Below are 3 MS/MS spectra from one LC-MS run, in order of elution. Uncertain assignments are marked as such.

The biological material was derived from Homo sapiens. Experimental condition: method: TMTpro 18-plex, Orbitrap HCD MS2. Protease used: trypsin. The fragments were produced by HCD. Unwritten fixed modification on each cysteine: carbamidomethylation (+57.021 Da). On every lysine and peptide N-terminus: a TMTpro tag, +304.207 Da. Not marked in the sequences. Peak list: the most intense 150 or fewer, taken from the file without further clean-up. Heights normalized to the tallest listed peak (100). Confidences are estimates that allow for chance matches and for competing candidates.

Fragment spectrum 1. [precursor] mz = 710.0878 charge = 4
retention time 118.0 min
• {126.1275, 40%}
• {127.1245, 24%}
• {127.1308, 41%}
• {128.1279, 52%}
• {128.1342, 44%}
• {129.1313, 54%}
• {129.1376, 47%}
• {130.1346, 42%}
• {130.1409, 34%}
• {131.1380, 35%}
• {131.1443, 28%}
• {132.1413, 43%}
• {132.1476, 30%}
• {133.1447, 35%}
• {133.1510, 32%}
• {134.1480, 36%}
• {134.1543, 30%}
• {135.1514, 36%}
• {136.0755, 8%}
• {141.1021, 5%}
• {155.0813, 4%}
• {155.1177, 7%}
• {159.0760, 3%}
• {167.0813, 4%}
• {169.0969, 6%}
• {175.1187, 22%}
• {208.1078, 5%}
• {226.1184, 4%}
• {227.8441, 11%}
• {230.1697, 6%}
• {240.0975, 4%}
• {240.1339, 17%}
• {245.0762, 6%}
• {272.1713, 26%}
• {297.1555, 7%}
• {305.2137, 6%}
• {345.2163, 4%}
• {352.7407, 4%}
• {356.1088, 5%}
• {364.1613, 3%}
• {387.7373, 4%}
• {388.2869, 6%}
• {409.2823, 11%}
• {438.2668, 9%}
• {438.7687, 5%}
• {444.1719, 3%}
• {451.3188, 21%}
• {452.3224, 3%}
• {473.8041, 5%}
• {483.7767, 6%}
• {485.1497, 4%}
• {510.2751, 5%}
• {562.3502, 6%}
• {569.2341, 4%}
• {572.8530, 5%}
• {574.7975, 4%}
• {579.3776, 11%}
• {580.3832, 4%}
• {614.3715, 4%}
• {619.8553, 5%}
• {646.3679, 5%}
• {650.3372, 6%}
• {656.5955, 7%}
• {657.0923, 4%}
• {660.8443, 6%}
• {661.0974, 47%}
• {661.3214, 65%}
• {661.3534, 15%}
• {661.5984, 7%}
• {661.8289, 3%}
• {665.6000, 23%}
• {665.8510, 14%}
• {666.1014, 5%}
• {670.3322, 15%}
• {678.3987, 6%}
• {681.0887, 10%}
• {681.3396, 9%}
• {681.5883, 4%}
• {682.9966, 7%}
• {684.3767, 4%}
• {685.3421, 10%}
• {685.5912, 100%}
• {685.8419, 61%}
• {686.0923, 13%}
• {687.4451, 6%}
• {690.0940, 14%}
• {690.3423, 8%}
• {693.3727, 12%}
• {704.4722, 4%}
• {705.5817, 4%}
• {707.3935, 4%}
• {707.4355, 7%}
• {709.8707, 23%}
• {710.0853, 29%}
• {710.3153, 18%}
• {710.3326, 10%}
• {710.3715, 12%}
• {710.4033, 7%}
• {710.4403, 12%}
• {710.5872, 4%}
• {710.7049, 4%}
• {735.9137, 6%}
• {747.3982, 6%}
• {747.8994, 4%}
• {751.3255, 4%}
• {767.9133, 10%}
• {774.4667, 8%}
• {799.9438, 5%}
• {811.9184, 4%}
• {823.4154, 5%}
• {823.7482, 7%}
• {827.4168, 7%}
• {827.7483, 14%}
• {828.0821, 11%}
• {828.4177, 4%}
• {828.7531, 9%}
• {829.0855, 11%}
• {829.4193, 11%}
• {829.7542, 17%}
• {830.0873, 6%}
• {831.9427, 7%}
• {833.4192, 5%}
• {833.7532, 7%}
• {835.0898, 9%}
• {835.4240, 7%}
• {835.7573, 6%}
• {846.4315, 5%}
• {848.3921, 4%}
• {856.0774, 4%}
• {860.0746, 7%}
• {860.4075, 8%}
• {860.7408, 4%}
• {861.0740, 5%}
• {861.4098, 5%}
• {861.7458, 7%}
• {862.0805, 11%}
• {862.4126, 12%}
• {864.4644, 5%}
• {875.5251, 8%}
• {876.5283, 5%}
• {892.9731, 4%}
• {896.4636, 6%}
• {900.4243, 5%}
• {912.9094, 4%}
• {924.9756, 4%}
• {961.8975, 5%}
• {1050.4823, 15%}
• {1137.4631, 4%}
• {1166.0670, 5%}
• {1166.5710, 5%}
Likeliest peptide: TASETRS[Phospho]EGS[Phospho]EYEEIPKR
Estimated confidence: 75%
Other candidates: TASET[Phospho]RSEGS[Phospho]EYEEIPKR (prob. 15%)
These differ only in where the modification sits.
Protein: Protein PRRC2A (PRRC2A, P48634) | Location: 1083-1100
Ions assigned, taking the likeliest candidate: 126.1275 [tag reporter], 127.1245 [tag reporter], 127.1308 [tag reporter], 128.1279 [tag reporter], 128.1342 [tag reporter], 129.1313 [tag reporter], 129.1376 [tag reporter], 130.1346 [tag reporter], 130.1409 [tag reporter], 131.1380 [tag reporter], 131.1443 [tag reporter], 132.1413 [tag reporter], 132.1476 [tag reporter], 133.1447 [tag reporter], 133.1510 [tag reporter], 134.1480 [tag reporter], 134.1543 [tag reporter], 135.1514 [tag reporter], 136.0755 [immonium Y], 175.1187 [y(1)+], 305.2137 [tag ion], 352.7407 [y(3)++], 409.2823 [y(4)++], 473.8041 [y(5)++], 510.2751 [b(7)-H3PO4++], 574.7975 [b(8)-H3PO4++], 619.8553 [y(7)++], 684.3767 [y(8)++], 685.5912 [p-H3PO4++++], 685.8419 [p-H3PO4++++ isotope], 686.0923 [p-H3PO4++++ 2nd isotope], 687.4451 [y(3)-NH3+], 693.3727 [b(4)+], 704.4722 [y(3)+], 705.5817 [p-H2O++++], 710.0853 [p++++], 710.3326 [p++++ isotope], 747.3982 [y(10)-H3PO4++], 747.8994 [y(10)-H3PO4++ isotope], 751.3255 [b(11)-H3PO4++], 811.9184 [y(11)-H3PO4++], 961.8975 [b(14)-H3PO4++]

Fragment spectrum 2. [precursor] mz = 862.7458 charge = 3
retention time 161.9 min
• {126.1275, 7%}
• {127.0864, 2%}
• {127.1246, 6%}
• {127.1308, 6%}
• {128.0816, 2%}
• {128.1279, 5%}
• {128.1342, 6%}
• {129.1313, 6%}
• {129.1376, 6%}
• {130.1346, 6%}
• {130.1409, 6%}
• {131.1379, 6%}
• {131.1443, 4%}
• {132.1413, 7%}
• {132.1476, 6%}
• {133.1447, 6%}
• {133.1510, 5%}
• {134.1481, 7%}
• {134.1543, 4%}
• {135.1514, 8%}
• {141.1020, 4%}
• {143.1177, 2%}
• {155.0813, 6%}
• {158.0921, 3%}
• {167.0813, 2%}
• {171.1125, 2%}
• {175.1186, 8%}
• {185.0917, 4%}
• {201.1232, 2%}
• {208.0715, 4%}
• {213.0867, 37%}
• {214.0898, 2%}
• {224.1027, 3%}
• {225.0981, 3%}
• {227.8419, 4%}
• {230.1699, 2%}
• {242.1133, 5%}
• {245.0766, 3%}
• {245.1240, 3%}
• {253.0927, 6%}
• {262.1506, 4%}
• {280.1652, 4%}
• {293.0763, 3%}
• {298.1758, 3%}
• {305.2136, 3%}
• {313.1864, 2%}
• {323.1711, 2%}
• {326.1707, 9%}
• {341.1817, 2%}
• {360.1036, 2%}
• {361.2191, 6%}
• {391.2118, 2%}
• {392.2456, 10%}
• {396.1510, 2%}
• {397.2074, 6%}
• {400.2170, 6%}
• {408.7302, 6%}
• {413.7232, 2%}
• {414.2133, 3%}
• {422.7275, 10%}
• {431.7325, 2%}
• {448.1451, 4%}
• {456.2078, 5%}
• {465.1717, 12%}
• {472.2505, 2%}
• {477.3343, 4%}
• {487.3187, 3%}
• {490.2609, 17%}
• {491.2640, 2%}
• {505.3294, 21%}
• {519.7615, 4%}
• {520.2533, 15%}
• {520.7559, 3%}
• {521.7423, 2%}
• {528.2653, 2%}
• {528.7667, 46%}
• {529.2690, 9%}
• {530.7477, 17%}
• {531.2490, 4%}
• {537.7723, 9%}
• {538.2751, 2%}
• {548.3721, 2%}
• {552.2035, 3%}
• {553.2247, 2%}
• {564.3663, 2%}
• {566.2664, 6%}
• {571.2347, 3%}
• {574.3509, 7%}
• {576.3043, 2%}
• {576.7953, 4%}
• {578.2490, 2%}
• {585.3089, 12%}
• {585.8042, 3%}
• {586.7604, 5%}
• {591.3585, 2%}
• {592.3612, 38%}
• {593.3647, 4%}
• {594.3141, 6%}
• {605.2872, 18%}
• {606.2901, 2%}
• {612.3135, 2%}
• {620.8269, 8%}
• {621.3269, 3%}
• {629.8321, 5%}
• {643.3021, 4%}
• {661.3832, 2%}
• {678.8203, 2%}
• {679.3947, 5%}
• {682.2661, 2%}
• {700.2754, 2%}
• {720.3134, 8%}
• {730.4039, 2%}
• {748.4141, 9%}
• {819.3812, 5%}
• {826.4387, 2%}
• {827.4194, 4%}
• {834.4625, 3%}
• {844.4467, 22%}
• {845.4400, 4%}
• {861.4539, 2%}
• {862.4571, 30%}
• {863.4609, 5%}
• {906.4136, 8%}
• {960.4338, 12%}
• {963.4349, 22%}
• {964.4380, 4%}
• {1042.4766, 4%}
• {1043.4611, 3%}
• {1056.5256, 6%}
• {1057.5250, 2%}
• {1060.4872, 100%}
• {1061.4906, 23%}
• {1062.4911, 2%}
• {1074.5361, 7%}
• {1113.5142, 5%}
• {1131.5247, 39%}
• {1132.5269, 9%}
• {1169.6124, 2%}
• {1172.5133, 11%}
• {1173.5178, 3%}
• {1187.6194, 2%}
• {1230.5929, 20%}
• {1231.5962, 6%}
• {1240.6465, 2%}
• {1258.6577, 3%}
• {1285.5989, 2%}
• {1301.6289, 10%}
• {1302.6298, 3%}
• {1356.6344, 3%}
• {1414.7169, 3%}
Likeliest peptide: SISSS[Phospho]NPDLAVAPGSVDDEVSR
Estimated confidence: 95%
Other candidates: none in contention
Formula: C98[13C]7H174N27[15N]2O44P | Protein: Dedicator of cytokinesis protein 6 (DOCK6, Q96HP0) | Location: 880-901
Ions assigned: 126.1275 [tag reporter], 127.0864 [internal PG-CO], 127.1246 [tag reporter], 127.1308 [tag reporter], 128.1279 [tag reporter], 128.1342 [tag reporter], 129.1313 [tag reporter], 129.1376 [tag reporter], 130.1346 [tag reporter], 130.1409 [tag reporter], 131.1379 [tag reporter], 131.1443 [tag reporter], 132.1413 [tag reporter], 132.1476 [tag reporter], 133.1447 [tag reporter], 133.1510 [tag reporter], 134.1481 [tag reporter], 134.1543 [tag reporter], 135.1514 [tag reporter], 143.1177 [internal AV-CO], 155.0813 [internal PG], 158.0921 [y(1)-NH3+], 171.1125 [internal AV], 175.1186 [y(1)+], 185.0917 [internal PD-CO], 201.1232 [internal IS], 213.0867 [internal PD], 214.0898 [internal PD isotope], 224.1027 [internal PGS-H2O], 242.1133 [internal PGS], 245.0766 [internal DE], 245.1240 [y(2)-NH3+], 262.1506 [y(2)+], 305.2136 [tag ion], 326.1707 [internal PDL], 341.1817 [internal PGSV], 360.1036 [internal DDE], 361.2191 [y(3)+], 392.2456 [b(1)+], 397.2074 [internal PDLA], 456.2078 [internal PGSVD], 472.2505 [y(4)-H2O+], 477.3343 [a(2)+], 487.3187 [b(2)-H2O+], 490.2609 [y(4)+], 491.2640 [y(4)+ isotope], 505.3294 [b(2)+], 521.7423 [y(10)-H2O++], 530.7477 [y(10)++], 531.2490 [y(10)++ isotope], 564.3663 [a(3)+], 566.2664 [y(11)++], 571.2347 [internal PGSVDD], 574.3509 [b(3)-H2O+], 592.3612 [b(3)+], 593.3647 [b(3)+ isotope], 605.2872 [y(5)+], 606.2901 [y(5)+ isotope], 661.3832 [b(4)-H2O+], 679.3947 [b(4)+], 720.3134 [y(6)+], 748.4141 [b(5)-H3PO4+], 819.3812 [y(7)+], 906.4136 [y(8)+], 960.4338 [b(6)+], 963.4349 [y(9)+], 964.4380 [y(9)+ isotope], 1042.4766 [y(10)-H2O+], 1043.4611 [y(10)-NH3+], 1060.4872 [y(10)+], 1061.4906 [y(10)+ isotope], 1062.4911 [y(10)+ 2nd isotope], 1074.5361 [b(8)-H3PO4+], 1113.5142 [y(11)-H2O+], 1131.5247 [y(11)+], 1132.5269 [y(11)+ isotope], 1172.5133 [b(8)+], 1173.5178 [b(8)+ isotope], 1187.6194 [b(9)-H3PO4+], 1230.5929 [y(12)+], 1231.5962 [y(12)+ isotope], 1258.6577 [b(10)-H3PO4+], 1285.5989 [b(9)+], 1301.6289 [y(13)+], 1302.6298 [y(13)+ isotope], 1356.6344 [b(10)+], 1414.7169 [y(14)+]

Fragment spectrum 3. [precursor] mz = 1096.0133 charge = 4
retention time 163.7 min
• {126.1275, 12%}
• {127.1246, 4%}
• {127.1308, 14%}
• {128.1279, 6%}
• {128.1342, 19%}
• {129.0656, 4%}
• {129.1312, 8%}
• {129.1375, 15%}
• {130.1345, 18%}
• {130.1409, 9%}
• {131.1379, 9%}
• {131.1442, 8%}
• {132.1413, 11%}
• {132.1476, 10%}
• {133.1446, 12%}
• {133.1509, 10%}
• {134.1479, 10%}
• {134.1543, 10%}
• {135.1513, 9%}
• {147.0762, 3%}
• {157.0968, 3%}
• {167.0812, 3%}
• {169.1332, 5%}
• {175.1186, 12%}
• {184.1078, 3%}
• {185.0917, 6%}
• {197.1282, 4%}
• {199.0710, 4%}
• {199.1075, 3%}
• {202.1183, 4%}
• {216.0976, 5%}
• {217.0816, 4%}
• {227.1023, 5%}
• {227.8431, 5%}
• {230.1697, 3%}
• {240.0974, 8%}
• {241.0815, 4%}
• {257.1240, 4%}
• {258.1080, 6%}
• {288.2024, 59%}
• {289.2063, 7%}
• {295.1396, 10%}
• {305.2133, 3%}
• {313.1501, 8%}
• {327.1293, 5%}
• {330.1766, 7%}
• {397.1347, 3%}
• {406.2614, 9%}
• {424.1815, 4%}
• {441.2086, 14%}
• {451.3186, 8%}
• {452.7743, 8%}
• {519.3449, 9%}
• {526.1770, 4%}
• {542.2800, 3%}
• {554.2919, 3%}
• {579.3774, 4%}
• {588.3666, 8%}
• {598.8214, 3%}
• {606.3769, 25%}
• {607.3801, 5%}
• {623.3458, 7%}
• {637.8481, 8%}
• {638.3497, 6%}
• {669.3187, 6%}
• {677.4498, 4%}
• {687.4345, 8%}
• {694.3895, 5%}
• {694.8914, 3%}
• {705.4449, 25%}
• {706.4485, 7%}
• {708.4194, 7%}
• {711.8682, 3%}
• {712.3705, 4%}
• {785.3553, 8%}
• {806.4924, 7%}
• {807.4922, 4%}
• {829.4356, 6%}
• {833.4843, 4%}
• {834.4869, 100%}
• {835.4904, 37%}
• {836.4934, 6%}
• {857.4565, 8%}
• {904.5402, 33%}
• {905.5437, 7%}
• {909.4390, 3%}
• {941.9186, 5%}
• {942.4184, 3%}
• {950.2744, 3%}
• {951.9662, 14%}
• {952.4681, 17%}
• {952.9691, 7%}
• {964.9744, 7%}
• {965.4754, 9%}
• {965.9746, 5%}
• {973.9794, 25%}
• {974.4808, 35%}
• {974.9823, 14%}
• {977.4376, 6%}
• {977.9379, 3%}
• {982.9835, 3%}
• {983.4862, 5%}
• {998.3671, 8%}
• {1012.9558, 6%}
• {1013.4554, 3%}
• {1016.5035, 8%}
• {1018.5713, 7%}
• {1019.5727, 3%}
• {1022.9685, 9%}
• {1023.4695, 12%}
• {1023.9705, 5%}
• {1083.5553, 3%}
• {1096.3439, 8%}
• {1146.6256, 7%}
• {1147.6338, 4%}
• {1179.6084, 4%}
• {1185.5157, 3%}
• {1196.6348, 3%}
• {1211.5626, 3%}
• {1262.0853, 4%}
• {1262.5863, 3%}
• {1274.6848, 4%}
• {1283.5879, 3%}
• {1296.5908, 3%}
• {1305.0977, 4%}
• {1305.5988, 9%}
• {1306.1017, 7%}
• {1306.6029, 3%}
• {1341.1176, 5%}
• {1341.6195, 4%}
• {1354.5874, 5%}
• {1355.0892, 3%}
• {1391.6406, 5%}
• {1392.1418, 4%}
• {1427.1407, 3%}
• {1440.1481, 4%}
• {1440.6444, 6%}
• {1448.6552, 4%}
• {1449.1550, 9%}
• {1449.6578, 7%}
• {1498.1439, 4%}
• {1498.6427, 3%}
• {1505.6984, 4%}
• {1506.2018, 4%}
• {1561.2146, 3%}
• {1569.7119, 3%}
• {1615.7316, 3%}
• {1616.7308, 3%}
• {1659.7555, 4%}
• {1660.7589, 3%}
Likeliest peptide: TLSVEPSQQLDTASTEETDPETS[Phospho]QPEPNRPSELDLR
Estimated confidence: 60%
Other candidates: TLSVEPSQQLDTASTEETDPET[Phospho]SQPEPNRPSELDLR (prob. 35%)
These differ only in where the modification sits.
Protein: Gem-associated protein 5 (GEMIN5, Q8TEQ6) | Location: 1309-1344
Ions assigned, taking the likeliest candidate: 126.1275 [tag reporter], 127.1246 [tag reporter], 127.1308 [tag reporter], 128.1279 [tag reporter], 128.1342 [tag reporter], 129.1312 [tag reporter], 129.1375 [tag reporter], 130.1345 [tag reporter], 130.1409 [tag reporter], 131.1379 [tag reporter], 131.1442 [tag reporter], 132.1413 [tag reporter], 132.1476 [tag reporter], 133.1446 [tag reporter], 133.1509 [tag reporter], 134.1479 [tag reporter], 134.1543 [tag reporter], 135.1513 [tag reporter], 157.0968 [internal PS-CO], 167.0812 [internal PS-H2O], 175.1186 [y(1)+], 185.0917 [internal PS], 199.0710 [internal DT-H2O], 199.1075 [internal EP-CO], 202.1183 [y(3)++], 216.0976 [internal SQ], 217.0816 [internal DT], 227.1023 [internal EP], 257.1240 [internal QQ], 288.2024 [y(2)+], 289.2063 [y(2)+ isotope], 295.1396 [internal PSQ-H2O], 305.2133 [tag ion], 313.1501 [internal PSQ], 406.2614 [b(1)+], 441.2086 [internal PSQQ], 519.3449 [b(2)+], 554.2919 [internal PSQQL], 588.3666 [b(3)-H2O+], 598.8214 [y(10)++], 606.3769 [b(3)+], 607.3801 [b(3)+ isotope], 669.3187 [internal PSQQLD], 677.4498 [a(4)+], 687.4345 [b(4)-H2O+], 705.4449 [b(4)+], 706.4485 [b(4)+ isotope], 711.8682 [y(12)++], 712.3705 [y(12)++ isotope], 806.4924 [a(5)+], 807.4922 [a(5)+ isotope], 829.4356 [y(7)+], 834.4869 [b(5)+], 835.4904 [b(5)+ isotope], 836.4934 [b(5)+ 2nd isotope], 973.9794 [y(17)-H3PO4++], 974.4808 [y(17)-H3PO4++ isotope], 974.9823 [y(17)-H3PO4++ 2nd isotope], 1018.5713 [b(7)+], 1019.5727 [b(7)+ isotope], 1022.9685 [y(17)++], 1023.4695 [y(17)++ isotope], 1023.9705 [y(17)++ 2nd isotope], 1146.6256 [b(8)+], 1147.6338 [b(8)+ isotope], 1179.6084 [y(10)-NH3+], 1196.6348 [y(10)+], 1274.6848 [b(9)+], 1305.0977 [y(23)-H3PO4++], 1305.5988 [y(23)-H3PO4++ isotope], 1306.1017 [y(23)-H3PO4++ 2nd isotope], 1306.6029 [y(23)-H3PO4++ 3rd isotope], 1448.6552 [y(26)-H3PO4++], 1449.1550 [y(26)-H3PO4++ isotope], 1449.6578 [y(26)-H3PO4++ 2nd isotope]